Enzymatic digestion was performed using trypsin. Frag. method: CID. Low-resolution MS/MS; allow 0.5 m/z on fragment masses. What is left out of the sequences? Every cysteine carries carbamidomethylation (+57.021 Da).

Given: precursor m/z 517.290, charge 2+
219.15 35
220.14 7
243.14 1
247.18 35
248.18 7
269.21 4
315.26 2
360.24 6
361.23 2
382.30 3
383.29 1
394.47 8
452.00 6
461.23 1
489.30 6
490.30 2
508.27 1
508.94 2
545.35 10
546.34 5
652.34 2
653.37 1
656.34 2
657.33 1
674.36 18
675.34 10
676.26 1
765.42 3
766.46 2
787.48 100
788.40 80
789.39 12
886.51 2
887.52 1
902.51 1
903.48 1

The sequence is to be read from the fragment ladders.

For precursor m/z 517.290 and charge 2+: neutral mass 1032.565 Da.

y ladder, read from the C-terminal end, beginning with water plus a proton (19.018):
y2 269.21: +250.19 = possibly H + L/I, or S + Y (order not shown)
y3 382.30: +113.09 = L/I
y4 545.35: +163.05 = Y
y5 674.36: +129.01 = E
y6 787.48: +113.12 = L/I
y7 886.51: +99.03 = V
Spacing between the final y ion and MH+: 147.06 = F

With a proton (1.007) as the starting point, the b ladder from the N-terminus reads:
b2 247.18: +246.17 = possibly D + M, or F + V, or M(+15.99) + V (order not shown)
b3 360.24: +113.06 = L/I
b4 489.30: +129.06 = E
b5 652.34: +163.04 = Y
b6 765.42: +113.08 = L/I
b7 902.51: +137.09 = H
The gap from the last b ion to the whole peptide (MH+, less water) is 113.05, which corresponds to L/I

The matched peptide reads FVLEYLHL and has a calculated mass of 1032.564 Da. The masses do not tell L from I, so that choice is not read from the ladders.

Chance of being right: 0.99
Peak identities: 787.48 (y6) | 247.18 (b2) | 219.15 (a2) | 674.36 (y5) | 545.35 (y4) | 675.34 (y5+i) | 394.47 (y6^2) | 360.24 (b3) | 489.30 (b4) | 269.21 (y2) | 382.30 (y3) | 765.42 (b6) | 490.30 (b4+i) | 656.34 (y5-18) | 886.51 (y7) | 361.23 (b3+i) | 652.34 (b5) | 902.51 (b7) | 887.52 (y7+i) | 383.29 (y3+i)